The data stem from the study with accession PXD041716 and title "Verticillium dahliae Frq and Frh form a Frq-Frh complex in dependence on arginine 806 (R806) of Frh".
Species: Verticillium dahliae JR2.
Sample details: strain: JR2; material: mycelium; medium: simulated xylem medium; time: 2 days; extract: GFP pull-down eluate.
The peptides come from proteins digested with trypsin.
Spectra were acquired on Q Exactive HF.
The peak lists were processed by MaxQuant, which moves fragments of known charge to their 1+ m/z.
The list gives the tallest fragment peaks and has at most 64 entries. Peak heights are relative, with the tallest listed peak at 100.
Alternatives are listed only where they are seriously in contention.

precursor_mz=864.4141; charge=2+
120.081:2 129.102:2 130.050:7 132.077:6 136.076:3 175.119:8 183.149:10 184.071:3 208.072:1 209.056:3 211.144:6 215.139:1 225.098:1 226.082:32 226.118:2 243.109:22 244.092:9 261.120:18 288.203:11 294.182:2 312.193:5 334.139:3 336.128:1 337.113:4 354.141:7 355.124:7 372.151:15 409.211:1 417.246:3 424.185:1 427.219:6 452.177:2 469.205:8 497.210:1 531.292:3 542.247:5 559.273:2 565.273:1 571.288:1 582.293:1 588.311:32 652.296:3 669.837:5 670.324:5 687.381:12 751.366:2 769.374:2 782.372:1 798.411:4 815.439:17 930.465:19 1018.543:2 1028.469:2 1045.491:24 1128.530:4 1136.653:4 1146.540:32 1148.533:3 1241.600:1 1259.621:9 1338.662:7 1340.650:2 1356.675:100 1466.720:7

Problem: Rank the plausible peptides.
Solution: [Acetyl]-SNQPLTDDQVGNELR (0.99)

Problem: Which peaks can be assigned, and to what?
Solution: {"1356.675": "y12", "226.082": "b2-H2O", "1146.540": "y10", "588.311": "y5", "1045.491": "y9", "243.109": "int NQ", "930.465": "y8", "815.439": "y7", "372.151": "b3", "687.381": "y6", "288.203": "y2", "183.149": "int PL-CO", "244.092": "b2", "1259.621": "y11", "175.119": "y1", "469.205": "b4", "1466.720": "y13-H2O", "354.141": "b3-H2O", "1338.662": "y12-H2O", "130.050": "b1", "355.124": "b3-NH3", "211.144": "int PL", "427.219": "int PLTD", "669.837": "y12-H2O++", "312.193": "int PLT", "670.324": "y12-NH3++", "542.247": "int PLTDD", "1128.530": "y10-H2O", "798.411": "y7-NH3", "531.292": "y4", "417.246": "y3", "452.177": "b4-NH3", "226.118": "int QP", "294.182": "int PLT-H2O", "1028.469": "y9-NH3", "582.293": "b5", "571.288": "y5-NH3", "215.139": "int LT"}